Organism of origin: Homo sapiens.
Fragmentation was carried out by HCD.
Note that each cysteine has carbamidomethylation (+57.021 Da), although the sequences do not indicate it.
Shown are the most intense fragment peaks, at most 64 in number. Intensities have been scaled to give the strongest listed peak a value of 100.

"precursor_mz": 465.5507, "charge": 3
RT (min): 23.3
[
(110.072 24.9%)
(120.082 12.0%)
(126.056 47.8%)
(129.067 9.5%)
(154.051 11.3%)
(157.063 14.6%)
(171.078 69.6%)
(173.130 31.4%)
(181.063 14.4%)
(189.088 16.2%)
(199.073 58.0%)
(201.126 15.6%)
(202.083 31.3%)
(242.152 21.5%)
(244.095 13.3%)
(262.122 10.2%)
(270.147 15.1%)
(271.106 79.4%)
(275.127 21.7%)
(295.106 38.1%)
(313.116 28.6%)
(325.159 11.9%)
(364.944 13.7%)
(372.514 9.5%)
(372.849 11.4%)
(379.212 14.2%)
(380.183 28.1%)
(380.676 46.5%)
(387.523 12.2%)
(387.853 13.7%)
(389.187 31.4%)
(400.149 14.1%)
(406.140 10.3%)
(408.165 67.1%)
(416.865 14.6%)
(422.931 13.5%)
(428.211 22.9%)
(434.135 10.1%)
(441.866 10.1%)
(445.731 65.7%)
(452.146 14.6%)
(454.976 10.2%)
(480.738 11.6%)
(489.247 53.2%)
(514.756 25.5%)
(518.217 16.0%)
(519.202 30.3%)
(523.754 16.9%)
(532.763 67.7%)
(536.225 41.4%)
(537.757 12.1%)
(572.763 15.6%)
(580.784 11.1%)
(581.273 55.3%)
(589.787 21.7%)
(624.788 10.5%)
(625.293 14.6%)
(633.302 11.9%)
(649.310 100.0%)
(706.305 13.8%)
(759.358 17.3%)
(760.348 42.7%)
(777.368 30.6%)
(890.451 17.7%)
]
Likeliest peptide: ESNSSLQLQHHD
Confidence in the match: 0.99
Modified residues: none
Matched intensity: 71%
Backbone bonds with an ion: 10 of 11
From protein: BTB/POZ domain-containing protein KCTD3 (KCTD3, Q9Y597)
Residues: 625-636
Order not shown by the fragments: H11-D12
Assigned peaks: 110.07 is imm H; 173.13 is int(SL-CO); 189.09 is a2; 199.07 is b2-H2O; 201.13 is int(SL); 202.08 is int(SN); 242.15 is int(LQ); 271.11 is y2; 275.13 is int(HH); 313.12 is b3-H2O; 325.16 is y5++; 379.21 is int(LQH); 380.18 is y6-H2O++; 380.68 is y6-NH3++; 389.19 is y6++; 400.15 is b4-H2O; 408.17 is y3; 445.73 is y7++; 480.74 is y8-NH3++; 489.25 is y8++; 518.22 is y4-H2O; 519.20 is y4-NH3; 523.75 is y9-H2O++; 532.76 is y9++; 536.23 is y4; 580.78 is y10-H2O++; 581.27 is y10-NH3++; 589.79 is y10++; 624.79 is y11-NH3++; 625.29 is y11-NH3++ M+1; 633.30 is y11++; 649.31 is y5; 759.36 is y6-H2O; 760.35 is y6-NH3; 777.37 is y6; 890.45 is y7